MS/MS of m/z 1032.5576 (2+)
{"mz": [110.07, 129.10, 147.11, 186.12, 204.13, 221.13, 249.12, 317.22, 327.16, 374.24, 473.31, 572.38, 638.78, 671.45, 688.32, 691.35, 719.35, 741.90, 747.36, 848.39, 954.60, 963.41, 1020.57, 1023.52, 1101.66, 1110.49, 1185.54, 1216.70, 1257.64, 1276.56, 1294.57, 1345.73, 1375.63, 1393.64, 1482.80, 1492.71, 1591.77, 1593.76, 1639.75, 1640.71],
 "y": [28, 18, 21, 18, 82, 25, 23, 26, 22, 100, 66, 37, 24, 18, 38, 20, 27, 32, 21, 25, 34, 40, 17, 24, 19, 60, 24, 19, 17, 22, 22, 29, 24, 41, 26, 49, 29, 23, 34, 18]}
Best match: TFYGLHEDFPSVVVVGLGK (fairly confident)
PTMs: none; Molecular formula: C98H146N22O27; Calculated monoisotopic mass: 2063.0728 Da; Precursor mass error: +13.5 ppm; Intensity explained: 84%; From protein: Cytosol aminopeptidase (LAP3, P00727); Position in protein: 85-103; Organism: Bos taurus; Measured neutral mass: 2063.101 Da
Fragment ions: y1 (147.11); y2 (204.13); y3 (317.22); y4 (374.24); y5 (473.31); y6 (572.38); y7 (671.45); y10 (954.60); y11 (1101.66); y12 (1216.70); y13 (1345.73); y14 (1482.80); y14++ (741.90); b2 (249.12); b6 (719.35); b7 (848.39); b8 (963.41); b9 (1110.49); b11 (1294.57); b12 (1393.64); b13 (1492.71); b14 (1591.77); y1-H2O (129.10); y2-H2O (186.12); b11-H2O (1276.56); b11-H2O++ (638.78); b12-H2O (1375.63); b12-H2O++ (688.32); a2 (221.13); a6 (691.35); immonium H (110.07)

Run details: Species: Bos taurus. Experimental condition: strain: Holstein; material: rumen epithelium. Digestion enzyme: trypsin. For these measurements the instrument was Q Exactive HF and fragmentation was done by HCD.